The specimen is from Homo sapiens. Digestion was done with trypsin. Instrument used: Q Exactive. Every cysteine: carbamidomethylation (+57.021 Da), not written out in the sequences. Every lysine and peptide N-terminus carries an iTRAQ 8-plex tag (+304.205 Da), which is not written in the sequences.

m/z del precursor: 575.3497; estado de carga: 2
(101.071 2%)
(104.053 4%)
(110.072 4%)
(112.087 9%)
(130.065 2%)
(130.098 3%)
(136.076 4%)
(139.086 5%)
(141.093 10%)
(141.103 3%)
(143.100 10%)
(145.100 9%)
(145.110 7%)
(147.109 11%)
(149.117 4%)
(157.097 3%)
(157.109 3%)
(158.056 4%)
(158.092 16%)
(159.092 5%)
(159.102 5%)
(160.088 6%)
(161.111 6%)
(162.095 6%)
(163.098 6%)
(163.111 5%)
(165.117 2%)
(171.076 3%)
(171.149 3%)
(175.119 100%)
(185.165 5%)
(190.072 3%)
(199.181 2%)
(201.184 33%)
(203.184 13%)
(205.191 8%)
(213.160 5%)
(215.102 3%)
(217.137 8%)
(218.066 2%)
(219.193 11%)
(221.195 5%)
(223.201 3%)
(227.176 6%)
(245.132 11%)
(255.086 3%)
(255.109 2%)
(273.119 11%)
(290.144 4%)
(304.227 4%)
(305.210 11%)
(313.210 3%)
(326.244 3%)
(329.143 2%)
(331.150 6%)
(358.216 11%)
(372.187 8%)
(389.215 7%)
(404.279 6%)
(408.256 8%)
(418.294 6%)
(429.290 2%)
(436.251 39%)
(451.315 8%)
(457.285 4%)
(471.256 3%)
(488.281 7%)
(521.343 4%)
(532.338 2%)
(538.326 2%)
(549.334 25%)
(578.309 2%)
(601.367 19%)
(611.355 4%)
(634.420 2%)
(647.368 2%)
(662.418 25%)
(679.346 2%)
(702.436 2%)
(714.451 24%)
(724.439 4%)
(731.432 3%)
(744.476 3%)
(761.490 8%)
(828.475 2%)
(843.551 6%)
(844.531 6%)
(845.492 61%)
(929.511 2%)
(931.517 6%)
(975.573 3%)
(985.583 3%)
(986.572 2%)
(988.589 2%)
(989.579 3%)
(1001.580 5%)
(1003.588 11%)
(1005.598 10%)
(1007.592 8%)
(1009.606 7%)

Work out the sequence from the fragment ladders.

The neutral mass is 1148.685 Da for the 2+ precursor at m/z 575.3497.

From the C-terminus, the y series, with water plus one proton (19.018) as its origin:
y1 175.119: +156.101 = R
y2 290.144: +115.025 = D
y3 389.215: +99.071 = V
y4 488.281: +99.066 = V
y5 601.367: +113.086 = L/I
y6 714.451: +113.084 = L/I
Beyond the last y ion, up to the whole peptide (MH+): 435.24 = M with the terminal +304.21

b series | from N-terminus | start H+ (1.007):
b1 436.251: +435.244 = M with the terminal +304.21
b2 549.334: +113.083 = L/I
b3 662.418: +113.084 = L/I
b4 761.490: +99.072 = V
b6 975.573: +214.083 = maybe D + V; order not shown
The gap from the last b ion to the whole peptide (MH+, less water) is 156.11, which corresponds to R

With a calculated mass of 1148.689 Da, MILVVDR is the matched peptide. Caveat: nothing in these steps tells L from I.

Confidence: 99%
Assigned peaks:
175.12: y_1
290.14: y_2
389.22: y_3
488.28: y_4
601.37: y_5
714.45: y_6
436.25: b_1
549.33: b_2
662.42: b_3
761.49: b_4
975.57: b_6
157.11: y_1-H2O
158.09: y_1-NH3
273.12: y_2-NH3
372.19: y_3-NH3
471.26: y_4-NH3
408.26: a_1
521.34: a_2
634.42: a_3
326.24: int. ILV
104.05: M immonium
112.09: R-NH3 immonium
305.21: intact tag